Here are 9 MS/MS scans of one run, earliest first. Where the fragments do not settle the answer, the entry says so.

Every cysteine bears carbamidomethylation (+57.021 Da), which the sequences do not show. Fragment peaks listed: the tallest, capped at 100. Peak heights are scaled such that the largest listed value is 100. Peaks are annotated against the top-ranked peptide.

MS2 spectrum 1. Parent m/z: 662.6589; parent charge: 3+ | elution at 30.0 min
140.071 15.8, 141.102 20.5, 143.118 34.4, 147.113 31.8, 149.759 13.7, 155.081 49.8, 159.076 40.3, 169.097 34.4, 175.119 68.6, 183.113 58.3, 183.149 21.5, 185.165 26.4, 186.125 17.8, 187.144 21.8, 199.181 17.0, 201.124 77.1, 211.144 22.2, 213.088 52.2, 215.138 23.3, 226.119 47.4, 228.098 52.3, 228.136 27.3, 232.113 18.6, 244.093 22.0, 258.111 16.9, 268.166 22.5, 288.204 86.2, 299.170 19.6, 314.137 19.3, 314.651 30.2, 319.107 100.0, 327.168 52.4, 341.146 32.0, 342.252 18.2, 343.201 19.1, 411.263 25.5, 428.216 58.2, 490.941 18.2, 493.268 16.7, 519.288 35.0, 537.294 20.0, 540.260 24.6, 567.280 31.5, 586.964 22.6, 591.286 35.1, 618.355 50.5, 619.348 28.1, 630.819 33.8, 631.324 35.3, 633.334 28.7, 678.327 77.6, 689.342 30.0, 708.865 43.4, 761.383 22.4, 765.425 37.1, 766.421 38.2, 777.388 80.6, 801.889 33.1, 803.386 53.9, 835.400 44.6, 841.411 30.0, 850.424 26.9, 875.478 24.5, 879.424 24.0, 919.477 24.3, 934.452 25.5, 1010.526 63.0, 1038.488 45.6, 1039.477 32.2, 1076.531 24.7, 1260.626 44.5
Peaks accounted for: y1 +K = 147.113, y4 +TDR = 519.288, y5 +V = 618.355, y6 +F = 765.425, y9 +GST = 1010.526, y11 +SY = 1260.626, y11^2 = 630.819, y13^2 +GV = 708.865, y15^2 +GE = 801.889, y16^2 +P = 850.424, y16^3 = 567.280, y16-H2O^2 = 841.411, a2 = 201.124, internal GEG = 244.093, internal GPGE = 341.146, y11^2 13C = 631.324
Best match: EVGPGEGVSYGSTFVTDRK selected as M+1 (confidence 0.99)
Modifications: none
Calculated mass: 1983.9538 Da
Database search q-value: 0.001
Protein's organism: Anaerostipes caccae
Order taken from the database: E1-G3, G5-E6, G7-V8, S9-Y10, G11-T13, T16-R18

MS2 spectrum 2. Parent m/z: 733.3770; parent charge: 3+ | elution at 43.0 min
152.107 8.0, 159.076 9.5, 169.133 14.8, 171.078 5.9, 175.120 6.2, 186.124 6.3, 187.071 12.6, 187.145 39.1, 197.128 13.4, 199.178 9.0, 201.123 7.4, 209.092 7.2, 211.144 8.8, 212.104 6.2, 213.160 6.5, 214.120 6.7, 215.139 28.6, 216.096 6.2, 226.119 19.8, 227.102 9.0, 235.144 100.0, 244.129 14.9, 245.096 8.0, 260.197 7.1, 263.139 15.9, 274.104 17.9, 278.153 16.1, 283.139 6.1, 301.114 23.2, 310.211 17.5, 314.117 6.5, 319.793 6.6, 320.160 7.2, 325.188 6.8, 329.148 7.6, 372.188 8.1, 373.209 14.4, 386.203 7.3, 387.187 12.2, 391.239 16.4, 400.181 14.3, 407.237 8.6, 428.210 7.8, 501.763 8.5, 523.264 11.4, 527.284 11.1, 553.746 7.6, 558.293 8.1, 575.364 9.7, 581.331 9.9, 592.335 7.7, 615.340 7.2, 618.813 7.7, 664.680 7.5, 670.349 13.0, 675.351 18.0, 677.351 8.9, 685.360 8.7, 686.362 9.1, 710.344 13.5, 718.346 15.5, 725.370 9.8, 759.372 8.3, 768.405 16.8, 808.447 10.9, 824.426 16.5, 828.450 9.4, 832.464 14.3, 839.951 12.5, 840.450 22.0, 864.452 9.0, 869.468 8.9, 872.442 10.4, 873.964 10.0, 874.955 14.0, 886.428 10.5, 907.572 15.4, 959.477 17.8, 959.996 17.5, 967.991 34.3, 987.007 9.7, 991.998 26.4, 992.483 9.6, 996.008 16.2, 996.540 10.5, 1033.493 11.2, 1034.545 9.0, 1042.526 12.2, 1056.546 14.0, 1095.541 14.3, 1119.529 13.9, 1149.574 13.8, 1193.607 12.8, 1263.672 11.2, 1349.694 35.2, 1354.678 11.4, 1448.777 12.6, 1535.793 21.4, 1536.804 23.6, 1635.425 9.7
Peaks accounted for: y2 +MK = 278.153, y3 +L = 391.239, y5 +AL = 575.364, y9 = 1034.545, y10 +D = 1149.574, y12 +SL = 1349.694, y12^2 = 675.351, y13 +V = 1448.777, y14 +S = 1535.793, y14^2 = 768.405, y16^2 +NV = 874.955, y18^2 +GE = 967.991, b2 +YV = 263.139, b3 +G = 320.160, y18-NH3^2 = 959.477, a2 = 235.144, internal GEN = 301.114, internal VSVS = 373.209, internal VGEN = 400.181, y14 13C = 1536.804
Best match: YVGENVSVSLDDKTDALLMK selected as M+1 (confidence 0.99)
Modifications: none
Calculated mass: 2196.0984 Da
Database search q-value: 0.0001
Protein's organism: Anaerostipes caccae
Order taken from the database: Y1-V2, N5-V6, S9-L10, D12-D15, A16-L17, M19-K20

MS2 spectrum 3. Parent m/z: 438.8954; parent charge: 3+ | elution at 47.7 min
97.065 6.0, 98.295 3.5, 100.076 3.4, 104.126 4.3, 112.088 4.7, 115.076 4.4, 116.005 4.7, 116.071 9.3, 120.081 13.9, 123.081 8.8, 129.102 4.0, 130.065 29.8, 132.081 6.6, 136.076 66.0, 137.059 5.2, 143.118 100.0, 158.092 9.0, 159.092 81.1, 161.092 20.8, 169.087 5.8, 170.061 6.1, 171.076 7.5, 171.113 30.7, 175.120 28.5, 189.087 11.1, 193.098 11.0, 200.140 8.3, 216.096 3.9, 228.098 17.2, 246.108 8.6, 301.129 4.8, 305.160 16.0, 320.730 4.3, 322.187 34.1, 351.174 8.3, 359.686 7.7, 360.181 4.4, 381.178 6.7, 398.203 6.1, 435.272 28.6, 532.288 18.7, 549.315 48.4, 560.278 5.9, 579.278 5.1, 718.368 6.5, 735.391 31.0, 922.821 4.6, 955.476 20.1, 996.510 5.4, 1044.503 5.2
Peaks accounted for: y1 +R = 175.120, y2 +F = 322.187, y3 +L = 435.272, y4 +N = 549.315, y5 +W = 735.391, y7 +GY = 955.476, b2 +AV = 171.113, b6 = 579.278, y1-NH3 = 158.092, y2-NH3 = 305.160, y4-NH3 = 532.288, y5-NH3 = 718.368, y5-NH3^2 = 359.686, b5-H2O = 398.203, a2 = 143.118, internal TS-CO = 161.092, internal TS-H2O = 171.076, internal TS = 189.087, internal TSG-H2O = 228.098, internal TSG = 246.108, internal WN = 301.129, imm(R-NH3) = 112.088, imm(F) = 120.081, imm(Y) = 136.076, imm(W) = 159.092
Best match: AVTSGYWNLFR selected as M+1 (confidence 0.99)
Modifications: none
Calculated mass: 1312.6564 Da
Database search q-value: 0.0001
Protein's organism: Anaerostipes caccae
Order taken from the database: A1-V2, T3-S4, G5-Y6

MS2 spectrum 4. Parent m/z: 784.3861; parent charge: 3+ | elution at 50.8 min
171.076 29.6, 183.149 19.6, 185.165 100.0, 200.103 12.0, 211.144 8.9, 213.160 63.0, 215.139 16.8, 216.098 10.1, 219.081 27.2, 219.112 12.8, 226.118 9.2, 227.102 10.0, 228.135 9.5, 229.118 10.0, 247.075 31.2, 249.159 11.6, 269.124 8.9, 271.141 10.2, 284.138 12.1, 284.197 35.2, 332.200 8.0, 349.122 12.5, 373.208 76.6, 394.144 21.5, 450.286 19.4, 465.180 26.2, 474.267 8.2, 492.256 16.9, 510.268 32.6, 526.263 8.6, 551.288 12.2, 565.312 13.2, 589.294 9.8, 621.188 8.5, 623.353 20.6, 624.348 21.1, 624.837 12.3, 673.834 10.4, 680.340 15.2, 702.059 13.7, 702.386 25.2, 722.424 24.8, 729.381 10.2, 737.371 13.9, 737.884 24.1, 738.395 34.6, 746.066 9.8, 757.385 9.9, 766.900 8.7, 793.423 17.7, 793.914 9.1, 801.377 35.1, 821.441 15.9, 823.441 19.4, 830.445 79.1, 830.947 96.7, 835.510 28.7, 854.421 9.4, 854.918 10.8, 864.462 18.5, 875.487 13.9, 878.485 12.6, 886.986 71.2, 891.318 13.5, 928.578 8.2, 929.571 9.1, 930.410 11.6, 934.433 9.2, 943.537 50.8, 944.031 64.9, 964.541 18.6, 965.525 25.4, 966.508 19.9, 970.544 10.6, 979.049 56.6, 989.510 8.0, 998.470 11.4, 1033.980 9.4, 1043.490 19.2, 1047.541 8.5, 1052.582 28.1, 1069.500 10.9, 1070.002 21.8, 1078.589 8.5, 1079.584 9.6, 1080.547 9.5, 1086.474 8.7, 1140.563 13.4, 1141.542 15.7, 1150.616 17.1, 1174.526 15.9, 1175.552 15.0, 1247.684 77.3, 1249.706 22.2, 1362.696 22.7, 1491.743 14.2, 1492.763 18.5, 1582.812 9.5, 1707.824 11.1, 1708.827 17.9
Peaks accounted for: y3 +PEK = 373.208, y4 +H = 510.268, y5 +L = 623.353, y6 +V = 722.424, y7 +L = 835.510, y8 +E = 964.541, y9 +W = 1150.616, y10 +P = 1247.684, y10^2 = 624.348, y11 +D = 1362.696, y12 +E = 1491.743, y14 +SE = 1707.824, y14^2 = 854.421, y15^2 +C = 934.433, y17^2 +GA = 998.470, y18^2 +A = 1033.980, y19^2 +A = 1069.500, b2 +VI = 213.160, b3 +A = 284.197, y4-H2O = 492.256, y8-NH3^2 = 474.267, y12-H2O^2 = 737.371, a2 = 185.165, internal AAG = 200.103, internal AAGA = 271.141, y14^2 13C = 854.918, y19^2 13C = 1070.002, y14 13C = 1708.827
Best match: VIAAGACSEEDPWELVLHPEK selected as M+1 (confidence 0.99)
Modifications: only the fixed ones
Calculated mass: 2349.1311 Da
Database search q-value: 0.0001
Protein's organism: Anaerostipes caccae
Order taken from the database: V1-I2, G5-A6, S8-E9, P19-K21

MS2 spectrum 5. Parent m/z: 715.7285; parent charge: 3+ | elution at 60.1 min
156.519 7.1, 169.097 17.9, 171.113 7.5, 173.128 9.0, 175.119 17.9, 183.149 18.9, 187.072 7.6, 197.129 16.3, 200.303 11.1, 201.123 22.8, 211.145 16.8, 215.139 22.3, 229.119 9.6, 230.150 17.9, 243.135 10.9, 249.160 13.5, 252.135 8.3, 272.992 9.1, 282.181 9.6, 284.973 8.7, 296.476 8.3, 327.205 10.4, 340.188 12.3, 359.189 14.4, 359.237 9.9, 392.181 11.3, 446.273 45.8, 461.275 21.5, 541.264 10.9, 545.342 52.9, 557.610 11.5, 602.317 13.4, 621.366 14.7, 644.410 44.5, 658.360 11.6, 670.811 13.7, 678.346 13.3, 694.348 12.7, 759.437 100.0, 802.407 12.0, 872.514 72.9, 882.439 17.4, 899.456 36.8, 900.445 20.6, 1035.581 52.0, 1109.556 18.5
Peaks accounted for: y1 +R = 175.119, y3 +AL = 359.237, y4 +S = 446.273, y5 +V = 545.342, y6 +V = 644.410, y7 +D = 759.437, y8 +L = 872.514, y9 +Y = 1035.581, b2 +TK = 230.150, b3 +E = 359.189, b9 = 899.456, internal LG = 171.113, internal SL-CO = 173.128, internal PL-CO = 183.149, internal GE = 187.072, internal SL = 201.123, internal PL = 211.145, internal LD = 229.119, internal EPL = 340.188, internal YLD = 392.181, internal PGSLGE = 541.264, internal PLYLD = 602.317
Best match: TKEPGSLGEPLYLDVVSALR selected as M+1 (confidence 0.99)
Modifications: none
Calculated mass: 2143.1525 Da
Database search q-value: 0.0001
Protein's organism: Anaerostipes caccae
Order taken from the database: T1-K2, P4-E9, P10-L11, A18-L19

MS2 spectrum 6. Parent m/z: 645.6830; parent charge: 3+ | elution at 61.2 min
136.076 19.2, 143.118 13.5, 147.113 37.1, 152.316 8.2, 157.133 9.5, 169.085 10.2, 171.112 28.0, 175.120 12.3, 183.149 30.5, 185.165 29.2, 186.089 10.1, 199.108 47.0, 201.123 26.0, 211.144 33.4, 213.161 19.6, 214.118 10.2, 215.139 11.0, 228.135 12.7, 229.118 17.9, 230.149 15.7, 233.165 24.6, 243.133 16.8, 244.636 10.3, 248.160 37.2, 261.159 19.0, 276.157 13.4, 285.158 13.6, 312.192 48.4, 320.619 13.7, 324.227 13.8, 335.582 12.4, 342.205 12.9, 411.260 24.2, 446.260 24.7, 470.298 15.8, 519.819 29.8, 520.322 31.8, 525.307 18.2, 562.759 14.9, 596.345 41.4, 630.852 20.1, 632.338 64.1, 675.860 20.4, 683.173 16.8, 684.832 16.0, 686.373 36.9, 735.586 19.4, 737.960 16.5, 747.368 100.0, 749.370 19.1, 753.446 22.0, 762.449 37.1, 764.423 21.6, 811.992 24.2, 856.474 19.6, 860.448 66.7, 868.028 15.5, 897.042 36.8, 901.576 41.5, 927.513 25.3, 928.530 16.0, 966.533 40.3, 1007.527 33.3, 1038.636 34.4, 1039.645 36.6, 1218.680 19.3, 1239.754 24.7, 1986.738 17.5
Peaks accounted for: y1 +K = 147.113, y2 +E = 276.157, y4 +GL = 446.260, y5 +W = 632.338, y6 +D = 747.368, y7 +L = 860.448, y8 +F = 1007.527, b4 = 470.298, b6 +TD = 686.373, b8 +IG = 856.474, b9 +A = 927.513, b2-NH3 = 211.144
Best match: VKEITDIGAFLDWGLEK selected as M+1 (confidence 0.99)
Modifications: none
Calculated mass: 1933.0197 Da
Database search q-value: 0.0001
Protein's organism: Anaerostipes caccae
Order taken from the database: V1-I4, T5-D6, I7-G8, G14-L15

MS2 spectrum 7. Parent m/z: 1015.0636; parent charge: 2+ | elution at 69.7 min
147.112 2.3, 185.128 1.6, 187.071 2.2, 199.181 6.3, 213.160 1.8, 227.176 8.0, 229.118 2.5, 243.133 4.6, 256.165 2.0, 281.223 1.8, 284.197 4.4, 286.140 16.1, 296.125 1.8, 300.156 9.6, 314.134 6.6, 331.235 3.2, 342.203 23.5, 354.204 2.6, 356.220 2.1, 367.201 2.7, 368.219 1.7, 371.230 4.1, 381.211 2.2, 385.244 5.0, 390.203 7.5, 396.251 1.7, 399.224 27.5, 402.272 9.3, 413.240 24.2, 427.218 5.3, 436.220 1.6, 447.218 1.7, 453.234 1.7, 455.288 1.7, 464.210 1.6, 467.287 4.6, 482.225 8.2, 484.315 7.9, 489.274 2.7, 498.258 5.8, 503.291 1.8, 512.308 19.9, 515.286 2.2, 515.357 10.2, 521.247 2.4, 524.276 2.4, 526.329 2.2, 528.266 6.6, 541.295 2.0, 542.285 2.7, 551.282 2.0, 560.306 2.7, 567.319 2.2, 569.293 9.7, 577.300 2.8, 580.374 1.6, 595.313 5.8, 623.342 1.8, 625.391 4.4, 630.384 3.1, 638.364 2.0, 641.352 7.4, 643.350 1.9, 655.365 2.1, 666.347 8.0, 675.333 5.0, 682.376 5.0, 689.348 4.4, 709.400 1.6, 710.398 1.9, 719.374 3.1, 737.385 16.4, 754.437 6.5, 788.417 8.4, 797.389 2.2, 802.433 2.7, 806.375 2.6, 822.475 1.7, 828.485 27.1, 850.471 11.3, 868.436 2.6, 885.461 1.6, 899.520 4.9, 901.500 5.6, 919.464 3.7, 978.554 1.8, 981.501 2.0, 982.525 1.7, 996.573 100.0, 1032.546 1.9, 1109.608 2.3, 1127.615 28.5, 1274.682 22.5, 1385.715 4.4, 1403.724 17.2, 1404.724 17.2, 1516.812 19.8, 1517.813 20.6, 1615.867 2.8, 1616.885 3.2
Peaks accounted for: y1 +K = 147.112, y3 +AI = 331.235, y4 +A = 402.272, y5 +I = 515.357, y6 +D = 630.384, y8 +PT = 828.485, y9 +A = 899.520, y10 +P = 996.573, y11 +M = 1127.615, y12 +F = 1274.682, y13 +E = 1403.724, y14 +L = 1516.812, y15 +V = 1615.867, b2 +LL = 227.176, b3 +D = 342.203, b4 +A = 413.240, b5 +V = 512.308, b6 +L = 625.391, b7 +E = 754.437, b8 +F = 901.500, b9 +M = 1032.546, y4-NH3 = 385.244, y10-H2O = 978.554, y11-H2O = 1109.608, y13-H2O = 1385.715, a2 = 199.181, a5 = 484.315, internal IA = 185.128, internal DA = 187.071, internal VL = 213.160, internal LD = 229.118, internal LE = 243.133, internal IAA = 256.165, internal AVL = 284.197, internal DAV = 286.140, internal PTD-H2O = 296.125, internal LDA = 300.156, internal PTD = 314.134, internal PAPT = 367.201, internal LEF = 390.203, internal LDAV = 399.224, internal PTDI = 427.218, internal PAPTD = 482.225, internal VLEF = 489.274, internal PTDIA = 498.258, internal LEFM = 521.247, internal PTDIAA = 569.293, internal PAPTDI = 595.313, y13 13C = 1404.724, y14 13C = 1517.813
Best match: LLDAVLEFMPAPTDIAAIK selected as M+1 (confidence 0.99)
Modifications: none
Calculated mass: 2027.1013 Da
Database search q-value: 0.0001
Protein's organism: Anaerostipes caccae
Order taken from the database: P12-T13, A17-I18

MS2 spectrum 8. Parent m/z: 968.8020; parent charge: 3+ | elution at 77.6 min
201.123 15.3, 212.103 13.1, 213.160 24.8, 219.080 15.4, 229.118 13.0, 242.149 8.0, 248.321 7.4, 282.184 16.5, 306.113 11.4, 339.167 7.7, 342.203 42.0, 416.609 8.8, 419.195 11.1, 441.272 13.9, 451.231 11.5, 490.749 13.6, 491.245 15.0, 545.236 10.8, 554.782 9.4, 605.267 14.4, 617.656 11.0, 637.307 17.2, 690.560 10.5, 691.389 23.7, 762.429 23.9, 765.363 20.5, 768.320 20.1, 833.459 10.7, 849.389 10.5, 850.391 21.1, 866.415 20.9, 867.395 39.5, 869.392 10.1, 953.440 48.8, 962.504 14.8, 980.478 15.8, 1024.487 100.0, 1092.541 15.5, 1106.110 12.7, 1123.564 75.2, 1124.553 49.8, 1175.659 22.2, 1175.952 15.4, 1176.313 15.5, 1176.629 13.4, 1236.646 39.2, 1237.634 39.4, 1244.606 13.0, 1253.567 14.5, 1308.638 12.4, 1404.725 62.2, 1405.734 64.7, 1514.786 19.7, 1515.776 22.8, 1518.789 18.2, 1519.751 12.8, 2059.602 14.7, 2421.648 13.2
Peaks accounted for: y3 +FER = 451.231, y4 +W = 637.307, y5 +Q = 765.363, y6 +T = 866.415, y7 +S = 953.440, y8 +A = 1024.487, y9 +V = 1123.564, y10 +L = 1236.646, y12 +PA = 1404.725, y13 +N = 1518.789, b2 +M[Oxidation]A = 219.080, b3 +S = 306.113, b4 +L = 419.195, b6 +AD = 605.267, b7 +Y = 768.320, b8 +V = 867.395, b9 +I = 980.478, b12 +SDA = 1253.567, b8-H2O = 849.389, internal SL = 201.123, internal NP = 212.103, internal VI = 213.160, internal PAL = 282.184, b8-H2O 13C = 850.391, y12 13C = 1405.734
Best match: M[Oxidation]ASLADYVISDAMNPALVASTQWFER selected as M+2 (confidence 0.95)
Modifications: oxidation on M1
Calculated mass: 2901.3677 Da
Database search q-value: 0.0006
Protein's organism: Anaerostipes caccae
Order taken from the database: M1-A2, A5-D6, S10-A12, P15-A16, F24-R26

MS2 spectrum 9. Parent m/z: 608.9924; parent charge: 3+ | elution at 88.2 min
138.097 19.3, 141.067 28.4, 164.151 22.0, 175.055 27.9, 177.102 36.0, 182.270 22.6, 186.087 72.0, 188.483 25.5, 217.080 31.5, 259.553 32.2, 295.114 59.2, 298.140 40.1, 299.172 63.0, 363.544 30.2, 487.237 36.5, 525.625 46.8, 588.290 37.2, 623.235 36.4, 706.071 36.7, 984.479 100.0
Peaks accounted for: y8 = 984.479, b2 +AN = 186.087, b3 +I = 299.172, internal MQNL = 487.237
Best match: ANIVSEILSTMQNLYK selected as M+1 (confidence 0.60)

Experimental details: Species in the dataset: Anaerostipes caccae and Pseudoramibacter alactolyticus. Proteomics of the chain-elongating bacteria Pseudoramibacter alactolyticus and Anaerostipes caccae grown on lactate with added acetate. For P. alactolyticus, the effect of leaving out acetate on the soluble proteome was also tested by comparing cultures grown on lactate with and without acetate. Mid-exponential cell pellets lysed by bead beating in deoxycholate/B-PER, TCA precipitation, reduction/alkylation, trypsin digestion, C18 tip cleanup; label-free nanoLC-MS/MS on Q Exactive, C18, positive mode, Top10 DDA. Conditions of this sample: material: cells; time: mid-exponential phase. Proteins were digested with trypsin. Acquisition: HCD on Q Exactive.